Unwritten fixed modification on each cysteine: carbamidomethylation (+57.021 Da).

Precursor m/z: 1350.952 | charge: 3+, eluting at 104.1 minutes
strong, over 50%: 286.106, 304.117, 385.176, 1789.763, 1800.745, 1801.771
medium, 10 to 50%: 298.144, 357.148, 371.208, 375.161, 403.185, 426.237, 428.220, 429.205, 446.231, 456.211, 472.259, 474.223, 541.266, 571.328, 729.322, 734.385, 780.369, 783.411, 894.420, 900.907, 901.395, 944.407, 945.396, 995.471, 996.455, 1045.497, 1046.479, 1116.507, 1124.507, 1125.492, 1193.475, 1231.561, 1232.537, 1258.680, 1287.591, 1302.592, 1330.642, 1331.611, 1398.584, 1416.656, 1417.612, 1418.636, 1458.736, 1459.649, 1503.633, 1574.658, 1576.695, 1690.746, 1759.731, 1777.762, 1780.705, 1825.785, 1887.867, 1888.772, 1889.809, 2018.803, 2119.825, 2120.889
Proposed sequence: SDTVAPGTGIDLEFDADVQTMSPEASEYETCYVTSHK
Probability correct: 0.90
Chemical formula: C172H260N42O67S2
Calculated monoisotopic mass: 4049.7670 Da
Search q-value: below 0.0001
Observed mass: 4049.834 Da
Annotation: {"y15": 1800.745, "b4-H2O": 385.176, "b3": 304.117, "b3-H2O": 286.106, "y21^2": 1231.561, "b4": 403.185, "b5-H2O": 456.211, "b5": 474.223, "y15^2": 900.907, "y12": 1503.633, "y4": 472.259, "y8": 995.471, "y9": 1124.507, "y10": 1287.591, "internal PGTGID": 541.266, "y16^2": 944.407, "y13": 1574.658, "y5": 571.328, "y7": 894.420, "a5": 446.231, "y6": 734.385, "internal PGTGI": 426.237, "internal PEA": 298.144, "y3": 371.208, "y27^2": 1576.695, "b11-H2O": 996.455, "y11-H2O": 1398.584}

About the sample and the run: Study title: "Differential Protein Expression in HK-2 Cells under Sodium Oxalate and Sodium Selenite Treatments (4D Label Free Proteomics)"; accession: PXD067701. Origin (species): Homo sapiens. Sample details: strain: HK-2; material: cells. Proteins were proteolysed with trypsin. MS instrument: Q Exactive | fragmentation: HCD.